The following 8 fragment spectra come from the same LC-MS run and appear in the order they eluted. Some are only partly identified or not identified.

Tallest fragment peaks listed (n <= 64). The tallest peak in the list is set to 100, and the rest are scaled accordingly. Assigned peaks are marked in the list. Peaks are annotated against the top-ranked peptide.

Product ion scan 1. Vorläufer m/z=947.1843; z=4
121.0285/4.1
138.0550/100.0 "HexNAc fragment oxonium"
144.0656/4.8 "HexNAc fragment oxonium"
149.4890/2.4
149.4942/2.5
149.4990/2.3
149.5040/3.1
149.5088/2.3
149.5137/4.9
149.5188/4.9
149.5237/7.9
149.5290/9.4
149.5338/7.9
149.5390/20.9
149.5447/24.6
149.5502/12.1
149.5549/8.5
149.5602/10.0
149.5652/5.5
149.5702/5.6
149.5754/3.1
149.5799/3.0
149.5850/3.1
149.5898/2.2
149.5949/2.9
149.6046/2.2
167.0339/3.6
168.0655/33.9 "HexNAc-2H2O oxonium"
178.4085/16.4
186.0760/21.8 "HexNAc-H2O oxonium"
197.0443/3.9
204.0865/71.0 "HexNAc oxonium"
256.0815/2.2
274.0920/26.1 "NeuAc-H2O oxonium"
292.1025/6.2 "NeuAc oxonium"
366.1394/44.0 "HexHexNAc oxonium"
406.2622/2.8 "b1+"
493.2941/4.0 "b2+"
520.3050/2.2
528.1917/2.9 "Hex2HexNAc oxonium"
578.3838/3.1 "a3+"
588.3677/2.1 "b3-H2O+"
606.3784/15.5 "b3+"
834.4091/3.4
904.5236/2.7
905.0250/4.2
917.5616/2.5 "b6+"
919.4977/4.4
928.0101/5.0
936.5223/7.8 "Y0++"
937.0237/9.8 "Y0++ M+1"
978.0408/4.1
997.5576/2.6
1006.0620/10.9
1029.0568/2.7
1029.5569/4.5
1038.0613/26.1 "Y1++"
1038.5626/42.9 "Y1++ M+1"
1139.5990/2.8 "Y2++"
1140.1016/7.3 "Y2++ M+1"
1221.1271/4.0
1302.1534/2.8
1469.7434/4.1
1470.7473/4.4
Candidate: (tmtpro)-TSIPTINM(ox)EN(HexNAc4Hex5NeuAc1)K(tmtpro) (0.90)

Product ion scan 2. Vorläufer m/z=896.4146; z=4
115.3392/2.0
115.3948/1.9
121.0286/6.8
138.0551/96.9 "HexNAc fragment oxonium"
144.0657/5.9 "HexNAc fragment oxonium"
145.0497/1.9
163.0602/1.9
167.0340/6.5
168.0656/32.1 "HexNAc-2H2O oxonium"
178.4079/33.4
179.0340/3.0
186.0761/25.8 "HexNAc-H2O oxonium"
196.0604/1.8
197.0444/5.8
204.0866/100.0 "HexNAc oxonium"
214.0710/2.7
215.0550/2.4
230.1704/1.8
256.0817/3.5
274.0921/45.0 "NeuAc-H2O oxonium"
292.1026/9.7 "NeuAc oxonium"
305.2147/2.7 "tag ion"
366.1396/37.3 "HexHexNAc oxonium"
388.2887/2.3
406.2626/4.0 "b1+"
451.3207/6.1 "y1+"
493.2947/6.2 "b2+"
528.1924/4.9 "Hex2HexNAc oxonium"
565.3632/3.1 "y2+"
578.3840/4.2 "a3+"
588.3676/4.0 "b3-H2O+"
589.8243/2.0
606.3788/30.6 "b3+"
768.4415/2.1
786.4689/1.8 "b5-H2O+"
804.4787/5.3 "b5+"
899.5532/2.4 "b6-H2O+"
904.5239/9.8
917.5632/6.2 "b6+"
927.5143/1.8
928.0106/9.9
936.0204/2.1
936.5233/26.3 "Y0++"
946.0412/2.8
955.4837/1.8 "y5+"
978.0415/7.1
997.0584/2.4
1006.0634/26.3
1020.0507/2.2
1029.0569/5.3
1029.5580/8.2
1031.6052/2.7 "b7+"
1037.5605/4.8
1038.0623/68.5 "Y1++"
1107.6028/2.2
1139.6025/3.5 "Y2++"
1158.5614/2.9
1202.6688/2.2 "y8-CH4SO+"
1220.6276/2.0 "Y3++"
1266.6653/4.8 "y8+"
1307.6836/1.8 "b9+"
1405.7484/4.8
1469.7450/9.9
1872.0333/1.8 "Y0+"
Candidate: (tmtpro)-TSIPTINM(ox)EN(HexNAc3Hex5NeuAc1)K(tmtpro) (0.90)

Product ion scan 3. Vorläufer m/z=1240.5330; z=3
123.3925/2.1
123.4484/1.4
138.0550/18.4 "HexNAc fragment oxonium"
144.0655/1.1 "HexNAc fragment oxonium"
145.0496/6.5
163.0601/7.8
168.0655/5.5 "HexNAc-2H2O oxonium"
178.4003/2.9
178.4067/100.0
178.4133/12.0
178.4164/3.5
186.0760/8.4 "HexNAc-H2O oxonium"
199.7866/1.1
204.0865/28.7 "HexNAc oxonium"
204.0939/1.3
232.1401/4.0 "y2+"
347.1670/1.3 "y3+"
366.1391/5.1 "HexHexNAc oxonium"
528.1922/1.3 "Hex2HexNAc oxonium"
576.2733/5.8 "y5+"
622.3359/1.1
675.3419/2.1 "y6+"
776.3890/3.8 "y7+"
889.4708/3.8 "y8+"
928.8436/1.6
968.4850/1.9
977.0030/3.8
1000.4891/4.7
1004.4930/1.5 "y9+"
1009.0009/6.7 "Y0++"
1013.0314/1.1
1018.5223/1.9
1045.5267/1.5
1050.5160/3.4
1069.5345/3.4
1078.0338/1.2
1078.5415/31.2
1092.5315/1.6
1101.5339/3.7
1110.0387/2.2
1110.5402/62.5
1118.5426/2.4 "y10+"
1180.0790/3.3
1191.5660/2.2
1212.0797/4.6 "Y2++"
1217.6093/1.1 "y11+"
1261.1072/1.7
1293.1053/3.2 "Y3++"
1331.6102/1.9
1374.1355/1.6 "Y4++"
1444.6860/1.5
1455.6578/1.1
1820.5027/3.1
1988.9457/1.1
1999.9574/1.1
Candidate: (tmtpro)-N(HexNAc2Hex8)M(ox)SFVNDLTVTQDGR (0.90)

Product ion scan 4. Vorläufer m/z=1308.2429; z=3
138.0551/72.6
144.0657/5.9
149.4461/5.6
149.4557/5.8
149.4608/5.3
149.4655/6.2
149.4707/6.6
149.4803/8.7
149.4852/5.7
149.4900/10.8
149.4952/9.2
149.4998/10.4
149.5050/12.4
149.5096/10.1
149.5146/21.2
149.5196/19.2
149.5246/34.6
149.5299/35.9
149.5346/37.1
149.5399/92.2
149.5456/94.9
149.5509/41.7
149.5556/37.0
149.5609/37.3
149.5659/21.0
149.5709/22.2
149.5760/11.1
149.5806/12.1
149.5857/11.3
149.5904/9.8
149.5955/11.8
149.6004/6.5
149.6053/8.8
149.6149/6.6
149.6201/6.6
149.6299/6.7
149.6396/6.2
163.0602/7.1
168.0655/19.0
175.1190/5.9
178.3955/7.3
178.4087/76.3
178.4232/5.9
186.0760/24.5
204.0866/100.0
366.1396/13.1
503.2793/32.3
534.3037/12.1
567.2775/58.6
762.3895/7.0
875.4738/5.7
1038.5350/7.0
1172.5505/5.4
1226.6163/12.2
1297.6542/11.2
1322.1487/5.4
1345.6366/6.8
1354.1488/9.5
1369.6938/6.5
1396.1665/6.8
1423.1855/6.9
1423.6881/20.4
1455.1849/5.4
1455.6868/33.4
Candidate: unassigned

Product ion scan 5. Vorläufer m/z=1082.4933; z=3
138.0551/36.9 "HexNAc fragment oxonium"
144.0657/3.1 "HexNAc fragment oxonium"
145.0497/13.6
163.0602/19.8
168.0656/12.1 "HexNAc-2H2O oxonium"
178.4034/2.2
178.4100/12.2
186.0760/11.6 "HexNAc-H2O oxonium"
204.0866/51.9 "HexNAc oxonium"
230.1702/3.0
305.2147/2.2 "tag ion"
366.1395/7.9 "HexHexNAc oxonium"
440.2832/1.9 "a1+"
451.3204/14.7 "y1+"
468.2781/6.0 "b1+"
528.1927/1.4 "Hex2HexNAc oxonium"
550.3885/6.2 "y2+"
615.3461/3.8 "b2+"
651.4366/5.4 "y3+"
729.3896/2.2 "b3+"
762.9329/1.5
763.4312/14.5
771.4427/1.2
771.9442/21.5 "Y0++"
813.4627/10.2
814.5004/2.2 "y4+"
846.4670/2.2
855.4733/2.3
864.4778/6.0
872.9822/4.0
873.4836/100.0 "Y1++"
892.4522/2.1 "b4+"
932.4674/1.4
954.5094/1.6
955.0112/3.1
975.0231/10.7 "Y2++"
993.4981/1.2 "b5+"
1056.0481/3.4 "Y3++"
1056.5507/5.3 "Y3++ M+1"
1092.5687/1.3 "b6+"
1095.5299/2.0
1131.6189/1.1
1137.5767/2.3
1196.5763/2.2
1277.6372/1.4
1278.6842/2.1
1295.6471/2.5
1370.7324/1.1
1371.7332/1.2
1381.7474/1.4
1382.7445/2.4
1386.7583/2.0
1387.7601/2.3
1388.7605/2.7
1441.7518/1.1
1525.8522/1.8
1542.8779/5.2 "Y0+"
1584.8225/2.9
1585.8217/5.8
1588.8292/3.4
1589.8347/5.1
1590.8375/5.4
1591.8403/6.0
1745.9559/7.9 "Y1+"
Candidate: (tmtpro)-YFN(HexNAc2Hex8)YTVK(tmtpro) (0.90)

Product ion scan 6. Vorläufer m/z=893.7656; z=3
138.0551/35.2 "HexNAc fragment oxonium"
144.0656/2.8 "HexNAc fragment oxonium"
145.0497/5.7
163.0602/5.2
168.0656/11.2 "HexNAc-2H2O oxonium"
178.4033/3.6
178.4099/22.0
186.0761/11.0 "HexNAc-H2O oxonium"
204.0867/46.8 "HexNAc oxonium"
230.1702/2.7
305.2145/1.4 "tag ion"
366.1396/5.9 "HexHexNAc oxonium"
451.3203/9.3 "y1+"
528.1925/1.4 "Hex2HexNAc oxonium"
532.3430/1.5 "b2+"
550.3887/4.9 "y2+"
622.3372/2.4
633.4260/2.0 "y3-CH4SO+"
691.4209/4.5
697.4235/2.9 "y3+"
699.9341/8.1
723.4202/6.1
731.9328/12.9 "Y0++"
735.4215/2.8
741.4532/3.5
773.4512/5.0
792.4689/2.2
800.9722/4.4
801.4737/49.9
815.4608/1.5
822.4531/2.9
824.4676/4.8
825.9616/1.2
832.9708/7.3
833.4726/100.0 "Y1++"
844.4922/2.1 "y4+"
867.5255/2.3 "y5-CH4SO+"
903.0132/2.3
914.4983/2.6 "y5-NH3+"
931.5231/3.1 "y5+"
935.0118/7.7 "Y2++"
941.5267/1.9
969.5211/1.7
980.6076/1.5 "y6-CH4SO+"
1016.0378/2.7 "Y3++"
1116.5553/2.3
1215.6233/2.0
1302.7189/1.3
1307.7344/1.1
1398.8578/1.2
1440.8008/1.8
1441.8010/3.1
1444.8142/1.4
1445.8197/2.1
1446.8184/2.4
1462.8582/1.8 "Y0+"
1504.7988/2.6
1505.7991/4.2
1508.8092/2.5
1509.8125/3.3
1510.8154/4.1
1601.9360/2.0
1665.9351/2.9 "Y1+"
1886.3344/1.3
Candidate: (tmtpro)-N(HexNAc2Hex5)ISFM(ox)VK(tmtpro) (0.90)

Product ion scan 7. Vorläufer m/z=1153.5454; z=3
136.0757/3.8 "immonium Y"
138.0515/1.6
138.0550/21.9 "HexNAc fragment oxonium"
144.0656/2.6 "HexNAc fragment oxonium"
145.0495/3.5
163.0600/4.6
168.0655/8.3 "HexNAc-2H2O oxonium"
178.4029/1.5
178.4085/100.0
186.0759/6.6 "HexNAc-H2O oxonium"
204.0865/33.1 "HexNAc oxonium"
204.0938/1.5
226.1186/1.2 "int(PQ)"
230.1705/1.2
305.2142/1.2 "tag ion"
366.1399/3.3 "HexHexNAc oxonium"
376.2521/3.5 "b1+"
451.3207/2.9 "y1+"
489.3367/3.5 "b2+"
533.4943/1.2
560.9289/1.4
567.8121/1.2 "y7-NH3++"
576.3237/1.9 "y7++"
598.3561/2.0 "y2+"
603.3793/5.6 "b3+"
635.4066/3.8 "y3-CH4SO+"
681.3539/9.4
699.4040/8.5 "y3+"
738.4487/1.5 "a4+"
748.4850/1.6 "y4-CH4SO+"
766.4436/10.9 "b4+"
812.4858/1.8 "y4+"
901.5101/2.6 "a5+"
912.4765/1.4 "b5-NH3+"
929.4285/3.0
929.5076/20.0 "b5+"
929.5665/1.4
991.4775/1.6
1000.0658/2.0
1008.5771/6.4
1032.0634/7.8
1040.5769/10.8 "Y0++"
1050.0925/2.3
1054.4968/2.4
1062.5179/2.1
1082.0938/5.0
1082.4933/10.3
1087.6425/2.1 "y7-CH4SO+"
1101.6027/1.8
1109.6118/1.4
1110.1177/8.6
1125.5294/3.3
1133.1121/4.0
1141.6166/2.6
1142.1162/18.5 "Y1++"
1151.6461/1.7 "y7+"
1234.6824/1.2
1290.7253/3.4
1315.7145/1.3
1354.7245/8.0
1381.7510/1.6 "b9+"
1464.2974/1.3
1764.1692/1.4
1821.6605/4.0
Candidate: (tmtpro)-ALNYYPQN(HexNAc2Hex6)ITM(ox)K(tmtpro) (0.90)

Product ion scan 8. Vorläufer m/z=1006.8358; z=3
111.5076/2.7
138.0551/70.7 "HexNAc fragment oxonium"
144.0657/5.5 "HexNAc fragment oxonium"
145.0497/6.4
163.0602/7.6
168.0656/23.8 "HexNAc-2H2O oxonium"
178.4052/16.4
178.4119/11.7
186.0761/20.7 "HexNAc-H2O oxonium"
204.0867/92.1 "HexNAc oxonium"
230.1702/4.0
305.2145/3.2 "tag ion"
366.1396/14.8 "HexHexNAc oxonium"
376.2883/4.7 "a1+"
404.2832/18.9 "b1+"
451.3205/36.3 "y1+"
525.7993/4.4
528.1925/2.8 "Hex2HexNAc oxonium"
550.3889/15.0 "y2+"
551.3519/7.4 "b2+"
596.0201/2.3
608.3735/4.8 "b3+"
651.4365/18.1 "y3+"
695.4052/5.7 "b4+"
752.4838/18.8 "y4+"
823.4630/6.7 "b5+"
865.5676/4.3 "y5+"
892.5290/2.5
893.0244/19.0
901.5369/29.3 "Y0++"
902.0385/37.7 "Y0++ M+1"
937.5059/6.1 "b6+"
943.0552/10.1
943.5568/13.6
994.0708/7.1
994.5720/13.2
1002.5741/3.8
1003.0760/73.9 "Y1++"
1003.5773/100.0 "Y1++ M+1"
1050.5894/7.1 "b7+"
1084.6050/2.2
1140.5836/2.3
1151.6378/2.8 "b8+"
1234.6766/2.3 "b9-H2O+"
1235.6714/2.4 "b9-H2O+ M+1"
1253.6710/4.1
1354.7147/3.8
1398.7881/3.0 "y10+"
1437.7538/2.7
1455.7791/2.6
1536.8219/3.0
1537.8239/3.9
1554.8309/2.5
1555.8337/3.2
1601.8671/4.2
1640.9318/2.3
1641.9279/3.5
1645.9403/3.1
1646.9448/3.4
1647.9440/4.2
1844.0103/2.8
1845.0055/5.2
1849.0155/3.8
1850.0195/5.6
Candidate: (tmtpro)-VFGSQN(HexNAc2Hex5)LTTVK(tmtpro) (0.90)

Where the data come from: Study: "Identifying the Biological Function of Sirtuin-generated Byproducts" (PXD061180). This sample is of Homo sapiens origin. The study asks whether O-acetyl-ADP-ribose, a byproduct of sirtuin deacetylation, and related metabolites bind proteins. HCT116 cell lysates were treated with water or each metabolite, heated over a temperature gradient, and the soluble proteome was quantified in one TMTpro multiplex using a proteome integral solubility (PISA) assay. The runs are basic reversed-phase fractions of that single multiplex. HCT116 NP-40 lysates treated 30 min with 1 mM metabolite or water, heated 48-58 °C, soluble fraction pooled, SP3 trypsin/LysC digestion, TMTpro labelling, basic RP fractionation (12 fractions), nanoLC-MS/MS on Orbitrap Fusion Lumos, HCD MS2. Experimental condition: strain: HCT116; material: cell lysate; extract: soluble fraction after 48-58 °C heat gradient; multiplexed treatments: water control, O-acetyl-ADP-ribose, ADP-ribose, nicotinamide, NAD, AMP (1 mM each). Cleaved with trypsin. The spectra come from Orbitrap Fusion Lumos, and fragmentation was by HCD.